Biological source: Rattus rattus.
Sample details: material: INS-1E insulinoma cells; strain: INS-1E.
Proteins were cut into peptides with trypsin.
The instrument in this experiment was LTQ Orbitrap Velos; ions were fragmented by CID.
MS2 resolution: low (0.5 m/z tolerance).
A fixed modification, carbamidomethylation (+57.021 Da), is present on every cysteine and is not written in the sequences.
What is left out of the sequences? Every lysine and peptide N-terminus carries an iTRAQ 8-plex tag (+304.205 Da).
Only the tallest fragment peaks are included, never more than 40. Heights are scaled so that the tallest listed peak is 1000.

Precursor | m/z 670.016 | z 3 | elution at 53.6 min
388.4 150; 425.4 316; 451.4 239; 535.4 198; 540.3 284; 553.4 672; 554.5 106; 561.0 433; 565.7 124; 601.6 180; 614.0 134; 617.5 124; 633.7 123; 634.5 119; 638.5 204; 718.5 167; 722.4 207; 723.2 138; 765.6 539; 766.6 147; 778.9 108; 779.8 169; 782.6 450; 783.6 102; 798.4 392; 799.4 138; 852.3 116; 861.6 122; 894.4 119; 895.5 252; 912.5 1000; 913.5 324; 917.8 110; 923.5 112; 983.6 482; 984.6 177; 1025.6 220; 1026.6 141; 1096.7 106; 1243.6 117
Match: TFLVW(+31.99)INEEDHLR (90%)
Modified residues: dioxidation on W5; Monoisotopic mass: 2007.0368 Da; Explained intensity: 61%; Bond coverage: 8 of 12; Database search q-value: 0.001; From protein: Creatine kinase B-type (Ckb, P07335); Residues: 224-236; Order not fixed by the main ion series: T1-F2, L3-V4, H11-L12
Peak labels: 425.4 is y3, 535.4 is b2-H2O or y12 3+, 540.3 is y4, 553.4 is b2, 554.5 is b2 isotope, 638.5 is a3, 765.6 is b4, 766.6 is b4 isotope, 798.4 is y6, 799.4 is y6 isotope, 912.5 is y7, 913.5 is y7 isotope, 917.8 is b12 2+, 983.6 is b5, 984.6 is b5 isotope, 1025.6 is y8, 1026.6 is y8 isotope, 1096.7 is b6, 1243.6 is y9